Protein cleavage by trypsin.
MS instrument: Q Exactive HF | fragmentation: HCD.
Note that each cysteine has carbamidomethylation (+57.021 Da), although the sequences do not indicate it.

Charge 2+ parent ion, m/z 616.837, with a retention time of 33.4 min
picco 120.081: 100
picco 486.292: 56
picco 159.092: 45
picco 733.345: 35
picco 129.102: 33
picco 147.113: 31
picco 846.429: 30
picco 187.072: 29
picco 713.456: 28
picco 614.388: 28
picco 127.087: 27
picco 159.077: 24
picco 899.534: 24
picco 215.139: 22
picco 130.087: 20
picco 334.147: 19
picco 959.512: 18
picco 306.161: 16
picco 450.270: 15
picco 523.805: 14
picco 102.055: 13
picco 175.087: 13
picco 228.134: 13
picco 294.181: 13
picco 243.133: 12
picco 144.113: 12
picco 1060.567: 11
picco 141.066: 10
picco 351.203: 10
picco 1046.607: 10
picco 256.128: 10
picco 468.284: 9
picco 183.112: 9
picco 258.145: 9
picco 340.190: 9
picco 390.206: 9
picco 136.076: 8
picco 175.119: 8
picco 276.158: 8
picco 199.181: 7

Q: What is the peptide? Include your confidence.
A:
* GEFWVKPLEK | firm, 99%

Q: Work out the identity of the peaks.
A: y1+ = 147.113 | y2+ = 276.158 | y4+ = 486.292 | y5+ = 614.388 | y6+ = 713.456 | y7+ = 899.534 | y7++ = 450.270 | y8+ = 1046.607 | y8++ = 523.805 | b2+ = 187.072 | y1-H2O+ = 129.102 | y1-NH3+ = 130.087 | y2-H2O+ = 258.145 | y4-H2O+ = 468.284 | a2+ = 159.077 | int LE-CO = 215.139 | int LE = 243.133 | imm. E = 102.055 | imm. F = 120.081 | imm. W = 159.092

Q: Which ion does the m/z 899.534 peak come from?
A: The ion observed at m/z 899.534 is y7+. It represents the last 7 residues (WVKPLEK), charge 1+.

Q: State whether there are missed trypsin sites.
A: No, none.